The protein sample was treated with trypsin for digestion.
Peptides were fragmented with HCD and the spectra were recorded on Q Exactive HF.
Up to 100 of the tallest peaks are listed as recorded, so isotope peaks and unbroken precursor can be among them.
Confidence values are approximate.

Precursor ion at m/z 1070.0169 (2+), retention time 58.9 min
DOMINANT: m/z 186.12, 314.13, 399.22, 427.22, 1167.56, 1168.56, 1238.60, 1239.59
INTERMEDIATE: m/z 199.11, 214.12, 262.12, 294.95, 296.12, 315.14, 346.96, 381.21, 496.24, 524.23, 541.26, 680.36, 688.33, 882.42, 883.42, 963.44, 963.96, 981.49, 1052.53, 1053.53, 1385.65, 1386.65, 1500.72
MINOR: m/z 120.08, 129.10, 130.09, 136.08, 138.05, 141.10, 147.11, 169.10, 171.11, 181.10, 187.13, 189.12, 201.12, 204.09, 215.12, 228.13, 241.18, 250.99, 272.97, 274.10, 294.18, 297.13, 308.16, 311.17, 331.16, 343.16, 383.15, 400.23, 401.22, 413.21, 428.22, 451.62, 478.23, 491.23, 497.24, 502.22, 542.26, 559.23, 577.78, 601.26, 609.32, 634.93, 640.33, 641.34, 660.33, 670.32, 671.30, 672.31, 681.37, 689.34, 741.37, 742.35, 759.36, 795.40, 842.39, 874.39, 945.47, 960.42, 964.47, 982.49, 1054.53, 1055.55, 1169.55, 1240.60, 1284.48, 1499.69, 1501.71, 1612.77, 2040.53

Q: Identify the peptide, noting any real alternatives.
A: NVPTDINFAN[+0.9840]AVSDALDSFK
Probability correct: 0.99

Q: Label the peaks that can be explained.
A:
314.13: PTD internal
186.12: a2
1167.56: y11
1238.60: y12
1239.59: y12 13C
1168.56: y11 13C
427.22: PTDI internal
1052.53: y10
981.49: y9
496.24: y4
1053.53: y10 13C
381.21: y3
296.12: PTD-H2O internal
882.42: y8
680.36: y6
541.26: PTDIN internal
199.11: PT internal
1385.65: y13
883.42: y8 13C
688.33: PTDINF internal
315.14: PTD internal 13C
214.12: b2
1386.65: y13 13C
963.44: y18^2+
262.12: NF internal
171.11: AV internal
120.08: F immonium
982.49: y9 13C
1499.69: y14
294.18: y2
147.11: y1
681.37: y6 13C
129.10: y1-H2O
478.23: y4-H2O
609.32: y5
187.13: a2 13C
497.24: y4 13C
228.13: IN internal
542.26: PTDIN internal 13C
1240.60: y12 13C2
413.21: VPTD internal
428.22: PTDI internal 13C
1612.77: y15
297.13: PTD-H2O internal 13C
181.10: PT-H2O internal
795.40: y7
1054.53: y10 13C2
640.33: b6
130.09: y1-NH3
274.10: SDA internal
311.17: b3
343.16: DIN internal
215.12: b2 13C

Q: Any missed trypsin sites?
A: Missed sites: 0.

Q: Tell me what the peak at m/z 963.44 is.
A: The peak at m/z 963.44 belongs to y18^2+, i.e. the last 18 residues (PTDINFANAVSDALDSFK), charge 2+.

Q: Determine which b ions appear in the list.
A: b2, b3 and b6.